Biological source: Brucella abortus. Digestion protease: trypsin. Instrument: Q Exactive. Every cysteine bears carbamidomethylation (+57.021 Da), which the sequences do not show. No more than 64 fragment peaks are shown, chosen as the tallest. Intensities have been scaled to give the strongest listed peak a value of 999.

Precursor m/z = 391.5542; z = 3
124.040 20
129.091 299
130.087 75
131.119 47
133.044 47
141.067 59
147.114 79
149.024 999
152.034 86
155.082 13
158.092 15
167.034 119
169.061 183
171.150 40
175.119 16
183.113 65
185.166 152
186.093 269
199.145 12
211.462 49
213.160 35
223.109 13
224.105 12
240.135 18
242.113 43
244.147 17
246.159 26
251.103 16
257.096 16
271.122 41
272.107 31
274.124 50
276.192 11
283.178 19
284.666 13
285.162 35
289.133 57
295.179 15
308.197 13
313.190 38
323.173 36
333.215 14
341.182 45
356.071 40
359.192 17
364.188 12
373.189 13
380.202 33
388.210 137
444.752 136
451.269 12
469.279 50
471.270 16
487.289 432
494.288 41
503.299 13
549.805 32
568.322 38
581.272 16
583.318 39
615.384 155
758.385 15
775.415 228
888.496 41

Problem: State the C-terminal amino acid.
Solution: Lysine, written K.

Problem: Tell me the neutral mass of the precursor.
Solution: A neutral mass of 1171.641 Da follows from (m/z − 1.00728) × 3.

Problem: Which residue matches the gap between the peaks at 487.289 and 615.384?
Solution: Between the peaks lies a gap of 128.095, matching lysine (K), for which the residue mass is 128.095.

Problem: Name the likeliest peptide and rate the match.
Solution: GQVLCKPGSVK
Est. probability: 99%
Also possible: n/a

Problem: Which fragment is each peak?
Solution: y5 = 487.289, y7 = 775.415, b2-NH3 = 169.061, y6 = 615.384, y7(2+) = 388.210, y8(2+) = 444.752, y1 = 147.114, y1-NH3 = 130.087, y5-H2O = 469.279, imm C(cam) = 133.044, PGSV internal = 341.182, PGS internal = 242.113, y9(2+) = 494.288, y8 = 888.496, y10-NH3(2+) = 549.805, KPG internal = 283.178, y5(2+) = 244.147, y7-NH3 = 758.385, a2 = 158.092, y3 = 333.215, y6(2+) = 308.197, VLC internal = 373.189, PGS-H2O internal = 224.105

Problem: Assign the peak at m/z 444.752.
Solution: The peak at m/z 444.752 belongs to y8(2+), i.e. the last 8 residues (LCKPGSVK), charge 2+.